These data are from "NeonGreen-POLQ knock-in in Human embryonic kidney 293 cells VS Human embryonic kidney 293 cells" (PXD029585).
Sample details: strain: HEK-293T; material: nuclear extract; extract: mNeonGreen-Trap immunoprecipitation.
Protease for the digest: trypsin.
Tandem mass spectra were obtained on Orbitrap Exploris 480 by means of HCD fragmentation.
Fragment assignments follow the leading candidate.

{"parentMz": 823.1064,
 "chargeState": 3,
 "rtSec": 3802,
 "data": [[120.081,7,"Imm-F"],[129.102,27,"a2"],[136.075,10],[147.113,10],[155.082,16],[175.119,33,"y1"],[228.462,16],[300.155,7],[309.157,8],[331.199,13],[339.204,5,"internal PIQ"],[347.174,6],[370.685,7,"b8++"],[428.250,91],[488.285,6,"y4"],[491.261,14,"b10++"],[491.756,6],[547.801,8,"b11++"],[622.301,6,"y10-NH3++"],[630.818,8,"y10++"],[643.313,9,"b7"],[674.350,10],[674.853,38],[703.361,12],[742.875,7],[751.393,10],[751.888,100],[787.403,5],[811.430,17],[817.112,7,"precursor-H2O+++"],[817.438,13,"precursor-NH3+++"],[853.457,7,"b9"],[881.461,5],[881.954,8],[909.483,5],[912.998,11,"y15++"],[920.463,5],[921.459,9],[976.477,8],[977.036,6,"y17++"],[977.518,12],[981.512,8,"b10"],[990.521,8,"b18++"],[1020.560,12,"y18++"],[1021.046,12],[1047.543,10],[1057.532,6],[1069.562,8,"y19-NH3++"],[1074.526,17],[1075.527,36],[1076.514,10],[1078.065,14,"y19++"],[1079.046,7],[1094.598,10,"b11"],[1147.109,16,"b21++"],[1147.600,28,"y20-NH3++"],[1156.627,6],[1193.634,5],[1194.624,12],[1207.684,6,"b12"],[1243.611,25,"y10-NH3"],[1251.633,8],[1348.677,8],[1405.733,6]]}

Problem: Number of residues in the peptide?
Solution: Residue count: 22.

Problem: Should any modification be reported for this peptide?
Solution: No modification to report.

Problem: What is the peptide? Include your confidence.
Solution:
#1 GVRDSGAPIQLIPFNREELAER - 0.99

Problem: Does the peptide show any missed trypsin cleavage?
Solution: 2 skipped, after R3 and R16.

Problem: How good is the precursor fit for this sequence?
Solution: Calculation gives m/z 823.1066, hence an error of -0.2 ppm.

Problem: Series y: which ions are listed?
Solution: y1, y4, y10, y15, y17, y18 and y19.

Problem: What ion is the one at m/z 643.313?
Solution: m/z 643.313 represents b7, namely the first 7 residues (GVRDSGA), charge 1+.